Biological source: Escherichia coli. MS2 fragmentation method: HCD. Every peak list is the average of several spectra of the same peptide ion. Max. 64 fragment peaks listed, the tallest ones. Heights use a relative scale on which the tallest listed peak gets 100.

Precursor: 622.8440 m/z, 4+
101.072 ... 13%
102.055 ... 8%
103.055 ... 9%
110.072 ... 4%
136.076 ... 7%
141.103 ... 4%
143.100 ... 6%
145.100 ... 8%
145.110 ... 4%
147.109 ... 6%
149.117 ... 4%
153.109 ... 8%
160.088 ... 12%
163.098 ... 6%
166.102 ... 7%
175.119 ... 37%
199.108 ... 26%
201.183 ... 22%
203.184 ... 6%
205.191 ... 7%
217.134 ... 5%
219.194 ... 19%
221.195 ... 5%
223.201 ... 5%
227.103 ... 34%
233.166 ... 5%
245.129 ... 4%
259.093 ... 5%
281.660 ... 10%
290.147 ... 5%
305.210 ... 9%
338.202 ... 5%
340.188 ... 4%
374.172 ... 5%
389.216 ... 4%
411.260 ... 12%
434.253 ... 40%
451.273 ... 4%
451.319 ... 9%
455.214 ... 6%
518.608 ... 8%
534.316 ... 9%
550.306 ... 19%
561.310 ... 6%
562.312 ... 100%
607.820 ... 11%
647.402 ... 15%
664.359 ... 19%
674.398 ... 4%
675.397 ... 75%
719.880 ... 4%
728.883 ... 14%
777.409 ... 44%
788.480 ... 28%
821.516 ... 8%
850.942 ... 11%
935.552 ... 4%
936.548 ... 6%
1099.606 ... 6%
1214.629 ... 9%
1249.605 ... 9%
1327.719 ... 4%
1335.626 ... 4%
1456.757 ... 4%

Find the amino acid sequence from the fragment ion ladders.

Precursor: m/z 622.8440; charge: 4+; neutral mass: 2487.347 Da.

y ladder from the C-terminus, baseline water + proton = 19.018:
y1 175.119: +156.101 = R
y2 290.147: +115.028 = D
y3 389.216: +99.069 = V
y4 821.516: +432.300 = K(+304.21)
y5 936.548: +115.032 = D
y6 1099.606: +163.058 = Y
y7 1214.629: +115.023 = D
y8 1327.719: +113.090 = L/I
y9 1456.757: +129.038 = E
Step from the final y ion to the whole peptide (MH+): 1031.60 = a gap (residues unknown)

Series: b; read from: N-terminus; start: a proton (1.007):
b1 434.253: +433.246 = E with the terminal +304.21
b2 562.312: +128.059 = Q
b3 675.397: +113.085 = L/I
b4 788.480: +113.083 = L/I
b5 935.552: +147.072 = F

b 935.552 plus y 1456.757 differs from the neutral mass plus two protons by 97.05 = P

matched_peptide = (+304.21)-EQIIFPEIDYDK(+304.21)VDR; calculated_mass = 2487.347 Da. The ladders do not distinguish L from I.

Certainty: 99%
Fragment ions:
immonium Q	101.07
immonium E	102.06
immonium Y	136.08
y1+	175.12
internal PE-CO	199.11
internal FP-CO	217.13
internal PE	227.10
internal FP	245.13
y2+	290.15
whole tag	305.21
internal PEI	340.19
internal FPE	374.17
y3+	389.22
y4++	411.26
b1+	434.25
internal PEID	455.21
y10+++	518.61
a2+	534.32
y6++	550.31
b2+	562.31
y7++	607.82
a3+	647.40
y8++	664.36
b3+	675.40
y9-H2O++	719.88
y9++	728.88
y10++	777.41
b4+	788.48
y4+	821.52
y11++	850.94
b5+	935.55
y5+	936.55
y6+	1099.61
y7+	1214.63
y8+	1327.72
y9+	1456.76